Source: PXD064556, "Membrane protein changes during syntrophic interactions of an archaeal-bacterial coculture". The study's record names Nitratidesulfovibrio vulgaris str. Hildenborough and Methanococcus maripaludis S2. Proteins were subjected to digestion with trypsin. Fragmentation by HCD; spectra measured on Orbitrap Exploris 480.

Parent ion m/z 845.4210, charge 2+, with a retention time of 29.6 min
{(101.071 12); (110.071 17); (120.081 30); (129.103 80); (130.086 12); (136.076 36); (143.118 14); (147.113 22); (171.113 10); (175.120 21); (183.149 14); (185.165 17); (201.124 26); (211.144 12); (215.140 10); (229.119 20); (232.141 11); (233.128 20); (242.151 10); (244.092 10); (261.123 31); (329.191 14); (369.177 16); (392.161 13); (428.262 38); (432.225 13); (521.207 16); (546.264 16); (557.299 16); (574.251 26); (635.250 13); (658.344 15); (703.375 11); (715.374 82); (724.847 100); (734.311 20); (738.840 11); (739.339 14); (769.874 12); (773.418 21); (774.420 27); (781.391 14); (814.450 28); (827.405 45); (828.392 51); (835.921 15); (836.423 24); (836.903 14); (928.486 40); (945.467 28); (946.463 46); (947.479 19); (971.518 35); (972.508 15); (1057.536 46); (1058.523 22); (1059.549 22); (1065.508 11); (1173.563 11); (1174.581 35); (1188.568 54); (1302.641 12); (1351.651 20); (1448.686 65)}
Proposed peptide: GAIPFM[Oxidation]ENVGTEPVGR - 99%
Modifications: oxidation on M6 | Intensity explained: 36% | Cleavages seen: 10 of 15 | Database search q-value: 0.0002 | Measured neutral mass: 1688.827 Da | Residues whose order the peaks leave open: G1-A2, P4-M6, G10-T11, P13-V14
Interpreted peaks: y1 (175.12) | y2 (232.14) | y4 (428.26) | y5 (557.30) | y7 (715.37) | y8 (814.45) | y9 (928.49) | y10 (1057.54) | y13 (1448.69) | y13²⁺ (724.85) | y14²⁺ (781.39) | b3 (242.15) | a2 (101.07) | precursor-H2O²⁺ (836.42) | precursor-NH3²⁺ (836.90) | internal-PFM[Oxidation]E (521.21) | internal-PFM[Oxidation]EN (635.25) | imm F (120.08)